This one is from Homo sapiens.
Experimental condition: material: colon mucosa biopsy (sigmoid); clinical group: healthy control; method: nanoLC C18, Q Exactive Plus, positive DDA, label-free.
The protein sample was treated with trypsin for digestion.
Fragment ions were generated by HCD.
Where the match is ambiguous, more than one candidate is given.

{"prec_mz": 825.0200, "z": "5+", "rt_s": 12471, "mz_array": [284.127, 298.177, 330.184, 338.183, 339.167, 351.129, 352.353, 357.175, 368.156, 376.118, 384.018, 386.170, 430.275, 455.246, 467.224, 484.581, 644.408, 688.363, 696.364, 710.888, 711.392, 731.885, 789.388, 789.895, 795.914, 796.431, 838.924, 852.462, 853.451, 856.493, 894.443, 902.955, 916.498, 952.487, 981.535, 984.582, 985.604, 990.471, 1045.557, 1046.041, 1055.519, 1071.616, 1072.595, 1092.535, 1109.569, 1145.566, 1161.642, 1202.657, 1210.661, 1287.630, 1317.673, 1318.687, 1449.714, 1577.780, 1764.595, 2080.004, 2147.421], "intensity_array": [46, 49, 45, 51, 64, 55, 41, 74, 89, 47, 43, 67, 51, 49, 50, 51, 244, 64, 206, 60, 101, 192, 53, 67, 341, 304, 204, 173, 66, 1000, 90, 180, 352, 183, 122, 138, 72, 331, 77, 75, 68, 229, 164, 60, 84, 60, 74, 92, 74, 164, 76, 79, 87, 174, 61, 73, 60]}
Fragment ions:
mz,ion
430.28,y4
644.41,y6
856.49,y8
984.58,y9
1071.62,y10
1202.66,y11
1317.67,y12
1577.78,y14
789.39,y14^2+
838.92,y15^2+
902.96,y16^2+
952.49,y17^2+
1145.57,y20^2+
696.36,b11^2+
731.89,b12^2+
795.91,b13^2+
852.46,b14^2+
916.50,b15^2+
1109.57,b18^2+
894.44,y16-17^2+
357.18,int. QQ(deam)V
368.16,int. QEQ-18
376.12,int. EMD
386.17,int. QEQ
789.90,y14^2+ isotope
1318.69,y12 isotope
ID: KVHEEEIRELQAQLQEQQ(deam)VQVEMDMSKPDLTAALR (confidence 55%); alternatively KVHEEEIRELQAQLQEQ(deam)QVQVEMDMSKPDLTAALR (confidence 30%)
Localization is not certain.
From protein: Desmin (DES, P17661); Protein's organism: Homo sapiens